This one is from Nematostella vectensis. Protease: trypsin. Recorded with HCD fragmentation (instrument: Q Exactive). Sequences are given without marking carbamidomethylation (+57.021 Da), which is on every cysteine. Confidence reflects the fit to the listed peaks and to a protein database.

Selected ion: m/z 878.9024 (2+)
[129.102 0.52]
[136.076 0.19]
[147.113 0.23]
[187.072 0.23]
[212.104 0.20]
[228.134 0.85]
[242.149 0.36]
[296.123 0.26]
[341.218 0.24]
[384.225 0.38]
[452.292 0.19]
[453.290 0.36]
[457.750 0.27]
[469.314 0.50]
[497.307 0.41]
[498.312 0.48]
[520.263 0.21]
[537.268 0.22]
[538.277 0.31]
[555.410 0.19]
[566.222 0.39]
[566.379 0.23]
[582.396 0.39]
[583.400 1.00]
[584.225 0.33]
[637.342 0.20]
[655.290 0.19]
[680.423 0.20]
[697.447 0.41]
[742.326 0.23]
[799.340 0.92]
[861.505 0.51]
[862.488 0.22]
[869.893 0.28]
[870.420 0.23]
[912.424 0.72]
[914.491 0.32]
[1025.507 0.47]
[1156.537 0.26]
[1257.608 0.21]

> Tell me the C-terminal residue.
Lysine [K].

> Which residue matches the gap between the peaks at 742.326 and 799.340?
The separation is 57.014, consistent with glycine (G) at residue mass 57.021.

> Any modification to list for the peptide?
Negative.

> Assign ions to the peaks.
147.113 y1 +K
655.290 y5
742.326 y6 +S
799.340 y7 +G
912.424 y8 +L
1025.507 y9 +I
1156.537 y10 +M
1257.608 y11 +T
129.102 y1-H2O
584.225 b6-NH3
869.893 precursor-H2O²⁺
136.076 Imm-Y

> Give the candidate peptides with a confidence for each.
QGGEQTMILGSGCQYK
Certainty: 99%